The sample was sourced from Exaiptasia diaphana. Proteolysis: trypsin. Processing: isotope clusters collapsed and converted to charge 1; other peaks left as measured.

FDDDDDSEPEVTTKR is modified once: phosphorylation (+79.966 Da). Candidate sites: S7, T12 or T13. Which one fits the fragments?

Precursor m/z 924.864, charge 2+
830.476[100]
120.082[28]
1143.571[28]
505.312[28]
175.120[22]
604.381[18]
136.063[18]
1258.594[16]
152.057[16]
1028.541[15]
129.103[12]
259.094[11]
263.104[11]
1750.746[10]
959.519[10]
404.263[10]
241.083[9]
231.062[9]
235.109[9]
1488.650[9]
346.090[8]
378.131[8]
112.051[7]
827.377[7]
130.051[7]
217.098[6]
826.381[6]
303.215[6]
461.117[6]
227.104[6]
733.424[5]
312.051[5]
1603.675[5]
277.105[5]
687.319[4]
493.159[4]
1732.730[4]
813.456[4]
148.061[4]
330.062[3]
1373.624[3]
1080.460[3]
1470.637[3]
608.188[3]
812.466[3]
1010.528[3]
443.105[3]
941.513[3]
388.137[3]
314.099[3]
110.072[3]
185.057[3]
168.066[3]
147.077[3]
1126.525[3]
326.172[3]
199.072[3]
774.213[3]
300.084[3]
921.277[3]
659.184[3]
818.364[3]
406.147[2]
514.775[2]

Compatible with y(4) at 505.312, y(5) at 604.381 and y(7) at 830.476: S7. Not compatible: T12. S7, not T13, is consistent with y(4) at 505.312, y(5) at 604.381 and y(7) at 830.476. The modification is on S7: FDDDDDS[Phospho]EPEVTTKR.

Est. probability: 99%
Fragment matches:
- 175.120: y(1)
- 303.215: y(2)
- 404.263: y(3)
- 505.312: y(4)
- 604.381: y(5)
- 733.424: y(6)
- 830.476: y(7)
- 959.519: y(8)
- 1126.525: y(9)
- 263.104: b(2)
- 378.131: b(3)
- 493.159: b(4)
- 608.188: b(5)
- 812.466: y(7)-H2O
- 813.456: y(7)-NH3
- 941.513: y(8)-H2O
- 1028.541: y(9)-H3PO4
- 514.775: y(9)-H3PO4 2+
- 1143.571: y(10)-H3PO4
- 1258.594: y(11)-H3PO4
- 1373.624: y(12)-H3PO4
- 687.319: y(12)-H3PO4 2+
- 1488.650: y(13)-H3PO4
- 1603.675: y(14)-H3PO4
- 921.277: b(8)-H3PO4
- 235.109: a(2)
- 227.104: EP internal
- 231.062: DD internal
- 326.172: PEV internal
- 346.090: DDD internal
- 461.117: DDDD internal
- 120.082: immonium F